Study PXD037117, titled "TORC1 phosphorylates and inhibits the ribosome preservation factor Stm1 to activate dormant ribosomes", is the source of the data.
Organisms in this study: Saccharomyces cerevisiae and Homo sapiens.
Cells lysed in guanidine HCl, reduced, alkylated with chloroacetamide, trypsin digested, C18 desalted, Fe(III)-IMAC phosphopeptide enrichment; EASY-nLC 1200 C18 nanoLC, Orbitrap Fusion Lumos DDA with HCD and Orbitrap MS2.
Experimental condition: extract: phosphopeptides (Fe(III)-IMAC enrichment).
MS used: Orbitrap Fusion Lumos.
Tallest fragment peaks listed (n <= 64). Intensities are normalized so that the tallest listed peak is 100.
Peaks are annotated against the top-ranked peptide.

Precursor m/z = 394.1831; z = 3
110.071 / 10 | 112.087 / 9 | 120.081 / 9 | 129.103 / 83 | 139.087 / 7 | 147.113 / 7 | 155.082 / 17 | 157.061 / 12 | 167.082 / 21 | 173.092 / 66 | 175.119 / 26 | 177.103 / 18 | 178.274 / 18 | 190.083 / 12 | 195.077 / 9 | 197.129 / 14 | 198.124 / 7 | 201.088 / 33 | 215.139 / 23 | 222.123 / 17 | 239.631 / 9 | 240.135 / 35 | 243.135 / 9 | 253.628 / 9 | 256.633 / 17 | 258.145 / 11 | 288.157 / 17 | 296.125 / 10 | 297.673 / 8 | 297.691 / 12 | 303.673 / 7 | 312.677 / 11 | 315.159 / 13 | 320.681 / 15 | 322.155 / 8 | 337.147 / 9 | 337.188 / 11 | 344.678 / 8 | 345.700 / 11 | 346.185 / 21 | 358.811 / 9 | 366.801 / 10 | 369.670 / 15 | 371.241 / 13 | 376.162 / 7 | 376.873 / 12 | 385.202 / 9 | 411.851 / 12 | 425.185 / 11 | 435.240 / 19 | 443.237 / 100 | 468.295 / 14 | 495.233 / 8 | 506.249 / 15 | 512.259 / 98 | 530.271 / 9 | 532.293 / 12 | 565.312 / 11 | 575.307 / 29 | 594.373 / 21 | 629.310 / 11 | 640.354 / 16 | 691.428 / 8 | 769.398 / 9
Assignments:
y1	175.119
y4	346.185
y5	443.237
y5 2+	222.123
b2	201.088
y6-H3PO4	512.259
y6-H3PO4 2+	256.633
y8-H3PO4	769.398
y8-H3PO4 2+	385.202
y8-H2O 2+	425.185
a2	173.092
PG internal	155.082
EI-CO internal	215.139
EK-H2O internal	240.135
EI internal	243.135
EK internal	258.145
imm R-NH3	112.087
Putative peptide: AEIEKS[Phospho]PGGGR
How sure: confident
Close rivals: none close
Theoretical neutral mass: 1179.5285 Da | Precursor error: -0.9 ppm | Explained intensity: 44% | Neutral mass: 1179.527 Da | Order not shown by the fragments: A1-E2, I3-S6